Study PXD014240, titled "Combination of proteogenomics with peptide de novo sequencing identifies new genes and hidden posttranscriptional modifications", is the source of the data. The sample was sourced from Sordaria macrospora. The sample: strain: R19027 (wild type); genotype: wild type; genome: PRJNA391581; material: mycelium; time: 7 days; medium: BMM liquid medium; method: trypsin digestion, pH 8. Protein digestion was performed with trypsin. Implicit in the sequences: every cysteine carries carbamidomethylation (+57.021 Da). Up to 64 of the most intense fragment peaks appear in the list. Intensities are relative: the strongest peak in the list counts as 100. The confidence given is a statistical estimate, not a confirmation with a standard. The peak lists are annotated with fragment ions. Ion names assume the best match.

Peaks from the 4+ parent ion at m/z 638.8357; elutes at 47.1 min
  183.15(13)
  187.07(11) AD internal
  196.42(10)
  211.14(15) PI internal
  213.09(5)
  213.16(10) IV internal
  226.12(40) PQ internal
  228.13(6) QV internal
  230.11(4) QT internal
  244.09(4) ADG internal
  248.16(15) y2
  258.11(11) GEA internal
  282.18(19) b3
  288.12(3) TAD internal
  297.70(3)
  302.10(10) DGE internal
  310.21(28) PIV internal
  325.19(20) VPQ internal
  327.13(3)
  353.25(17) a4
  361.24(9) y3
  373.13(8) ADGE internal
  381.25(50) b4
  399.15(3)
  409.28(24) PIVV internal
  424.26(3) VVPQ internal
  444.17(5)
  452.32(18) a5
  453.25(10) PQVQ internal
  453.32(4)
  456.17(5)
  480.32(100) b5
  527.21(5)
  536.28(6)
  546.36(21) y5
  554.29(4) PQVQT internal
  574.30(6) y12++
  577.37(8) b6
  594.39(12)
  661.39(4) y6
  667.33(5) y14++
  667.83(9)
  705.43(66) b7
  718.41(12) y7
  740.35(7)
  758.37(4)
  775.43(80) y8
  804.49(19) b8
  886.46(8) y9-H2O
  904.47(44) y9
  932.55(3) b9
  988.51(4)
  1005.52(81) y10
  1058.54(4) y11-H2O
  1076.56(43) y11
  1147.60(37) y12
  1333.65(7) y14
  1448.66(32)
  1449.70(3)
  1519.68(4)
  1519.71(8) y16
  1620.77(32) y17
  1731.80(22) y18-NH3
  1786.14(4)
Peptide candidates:
* APIVVPQVQTADGEAATEGGDGKLTK 99%
Theoretical neutral mass: 2551.3130 Da
Bond coverage: 19 of 25
From protein: Tryptophan--tRNA ligase, cytoplasmic (SMACR_06611, A0A8S8ZID7)
Location: 433-458
Precursor neutral mass: 2551.314 Da
Order not fixed by the main ion series: A1-I3, A11-D12, G13-E14, G22-K23, T25-K26